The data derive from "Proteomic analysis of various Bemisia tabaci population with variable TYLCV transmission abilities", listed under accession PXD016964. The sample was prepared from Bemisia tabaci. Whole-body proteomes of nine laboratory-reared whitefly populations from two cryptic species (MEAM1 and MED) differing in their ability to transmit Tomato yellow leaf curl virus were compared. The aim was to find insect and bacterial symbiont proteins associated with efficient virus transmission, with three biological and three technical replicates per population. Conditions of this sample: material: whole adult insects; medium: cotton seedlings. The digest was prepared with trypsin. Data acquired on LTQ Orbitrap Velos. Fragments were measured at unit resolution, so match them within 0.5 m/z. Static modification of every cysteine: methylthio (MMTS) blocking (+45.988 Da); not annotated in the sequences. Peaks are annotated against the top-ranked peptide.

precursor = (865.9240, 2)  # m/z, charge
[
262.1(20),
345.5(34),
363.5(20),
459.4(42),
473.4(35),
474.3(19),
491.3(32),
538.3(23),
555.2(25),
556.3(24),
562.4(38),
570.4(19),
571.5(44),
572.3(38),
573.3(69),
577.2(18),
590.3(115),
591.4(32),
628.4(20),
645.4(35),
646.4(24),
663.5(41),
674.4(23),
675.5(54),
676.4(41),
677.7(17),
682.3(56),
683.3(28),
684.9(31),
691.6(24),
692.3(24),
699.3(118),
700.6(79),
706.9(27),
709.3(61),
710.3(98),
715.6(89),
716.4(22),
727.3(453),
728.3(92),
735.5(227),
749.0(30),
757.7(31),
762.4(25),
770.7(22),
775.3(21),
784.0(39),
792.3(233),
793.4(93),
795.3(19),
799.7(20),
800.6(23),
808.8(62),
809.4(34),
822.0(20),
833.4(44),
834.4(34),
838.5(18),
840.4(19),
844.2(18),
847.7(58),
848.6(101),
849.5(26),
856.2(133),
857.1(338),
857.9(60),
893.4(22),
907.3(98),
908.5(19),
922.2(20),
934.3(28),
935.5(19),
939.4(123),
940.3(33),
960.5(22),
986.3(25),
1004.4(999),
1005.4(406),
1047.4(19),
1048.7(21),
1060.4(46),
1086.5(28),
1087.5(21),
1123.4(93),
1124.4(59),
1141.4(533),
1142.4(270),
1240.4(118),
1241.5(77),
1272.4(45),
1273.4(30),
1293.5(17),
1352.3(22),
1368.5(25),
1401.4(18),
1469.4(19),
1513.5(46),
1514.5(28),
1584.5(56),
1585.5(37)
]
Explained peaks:
b2: 262.1
b5-NH3: 573.3
b5: 590.3
b5 isotope: 591.4
a6: 699.3
b6-H2O: 709.3
b6-NH3: 710.3
b6: 727.3
b6 isotope: 728.3
y13(2+): 735.5
y7-NH3: 775.3
y7: 792.3
y7 isotope: 793.4
y14(2+): 808.8
precursor-H2O(2+): 857.1
y8: 907.3
y8 isotope: 908.5
b8-NH3: 922.2
b8: 939.4
b8 isotope: 940.3
y9: 1004.4
y9 isotope: 1005.4
b9: 1086.5
b9 isotope: 1087.5
y10-H2O: 1123.4
y10: 1141.4
y10 isotope: 1142.4
y11: 1240.4
y11 isotope: 1241.5
b11: 1272.4
b11 isotope: 1273.4
b13: 1513.5
b13 isotope: 1514.5
Best match: NFTQVHPDFGEQLAK
Confidence: 99%
Other candidates: none
Formula: C78H115N21O24
Calculated mass: 1729.8424 Da
Precursor mass error: -5.2 ppm
Bonds covered: 10 of 14
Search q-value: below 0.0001
Neutral mass: 1729.833 Da
Order taken from the database: T3-Q4, G10-E11, Q12-L13, A14-K15